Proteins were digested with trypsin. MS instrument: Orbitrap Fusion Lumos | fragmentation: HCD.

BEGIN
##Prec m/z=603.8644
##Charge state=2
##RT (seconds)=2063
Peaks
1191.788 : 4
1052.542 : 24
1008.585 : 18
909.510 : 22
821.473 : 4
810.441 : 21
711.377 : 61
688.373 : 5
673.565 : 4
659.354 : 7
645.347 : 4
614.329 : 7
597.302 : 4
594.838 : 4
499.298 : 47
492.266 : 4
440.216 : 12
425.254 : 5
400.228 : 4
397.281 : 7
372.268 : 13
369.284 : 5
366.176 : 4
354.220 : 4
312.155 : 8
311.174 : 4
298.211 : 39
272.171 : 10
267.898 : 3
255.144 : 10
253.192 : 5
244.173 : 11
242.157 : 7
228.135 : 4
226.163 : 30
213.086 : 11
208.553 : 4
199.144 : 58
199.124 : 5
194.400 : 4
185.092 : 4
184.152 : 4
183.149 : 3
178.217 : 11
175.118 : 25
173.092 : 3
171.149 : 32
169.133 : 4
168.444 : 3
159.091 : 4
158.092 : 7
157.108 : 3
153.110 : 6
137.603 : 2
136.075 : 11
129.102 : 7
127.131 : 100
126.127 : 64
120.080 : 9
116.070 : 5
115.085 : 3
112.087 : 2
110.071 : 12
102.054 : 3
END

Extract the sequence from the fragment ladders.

A neutral mass of 1205.714 Da follows from the precursor at m/z 603.8644 with charge 2+.

From the C-terminus, the y series, with water plus one proton (19.018) as its origin:
y1 175.118: +156.100 = R
y2 272.171: +97.053 = P
y3 400.228: +128.057 = Q
y4 499.298: +99.070 = V
y5 614.329: +115.031 = D
y6 711.377: +97.048 = P
y7 810.441: +99.064 = V
y8 909.510: +99.069 = V
y9 1008.585: +99.075 = V
Last y ion to MH+: 198.14 = a mass that would fit V + V

b ladder from the N-terminus, baseline proton = 1.007:
b2 199.144: +198.137 = a mass that would fit V + V
b3 298.211: +99.067 = V
b4 397.281: +99.070 = V

That gives [198.137 Da]VVVPDVQPR; these steps do not settle the rest.

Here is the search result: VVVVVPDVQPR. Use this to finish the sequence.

198.137 = VV (calculated 198.137)
Its calculated mass is 1205.713 Da, and the precursor gives 1205.714.

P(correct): 0.99
Explained peaks:
y1: 175.118
y2: 272.171
y3: 400.228
y4: 499.298
y5: 614.329
y6: 711.377
y7: 810.441
y8: 909.510
y9: 1008.585
b2: 199.144
b3: 298.211
b4: 397.281
y1-H2O: 157.108
y1-NH3: 158.092
y2-NH3: 255.144
y5-NH3: 597.302
a2: 171.149
a4: 369.284
internal PD-CO: 185.092
internal PD: 213.086
internal VQ: 228.135
internal VPD: 312.155
internal PDVQ: 440.216
imm. R-NH3: 112.087